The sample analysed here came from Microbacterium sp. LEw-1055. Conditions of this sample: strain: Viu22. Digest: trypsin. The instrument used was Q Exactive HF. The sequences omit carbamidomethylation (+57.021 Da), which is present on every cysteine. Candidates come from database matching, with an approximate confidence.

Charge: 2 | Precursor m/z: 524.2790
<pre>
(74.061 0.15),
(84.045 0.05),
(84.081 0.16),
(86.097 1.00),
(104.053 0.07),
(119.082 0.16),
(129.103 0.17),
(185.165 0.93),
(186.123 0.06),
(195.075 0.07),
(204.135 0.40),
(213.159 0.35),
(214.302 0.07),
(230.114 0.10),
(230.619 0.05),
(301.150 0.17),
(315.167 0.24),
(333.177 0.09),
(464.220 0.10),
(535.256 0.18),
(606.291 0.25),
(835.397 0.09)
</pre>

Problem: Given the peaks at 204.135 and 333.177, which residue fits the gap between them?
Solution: Gap 129.042: glutamate (E), residue mass 129.043.

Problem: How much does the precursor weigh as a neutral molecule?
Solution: The calculation (m/z − 1.00728) × 2 returns 1046.543 Da.

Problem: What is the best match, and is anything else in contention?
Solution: VLTQAAMEGK (high)

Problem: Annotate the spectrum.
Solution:
  74.061 Imm-T
  84.045 Imm-E-H2O
  84.081 Imm-K-NH3
  86.097 Imm-L/I
  104.053 Imm-M
  129.103 y1-H2O
  185.165 a2
  186.123 y2-H2O
  204.135 y2
  213.159 b2
  230.114 internal TQ
  301.150 internal TQA
  315.167 y3-H2O
  333.177 y3
  464.220 y4
  535.256 y5
  606.291 y6
  835.397 y8

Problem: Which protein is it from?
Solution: DNA-directed RNA polymerase subunit beta' (rpoC, A0A147F9T3, Microbacterium testaceum), residues 1205 to 1214.

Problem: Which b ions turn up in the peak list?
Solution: b2.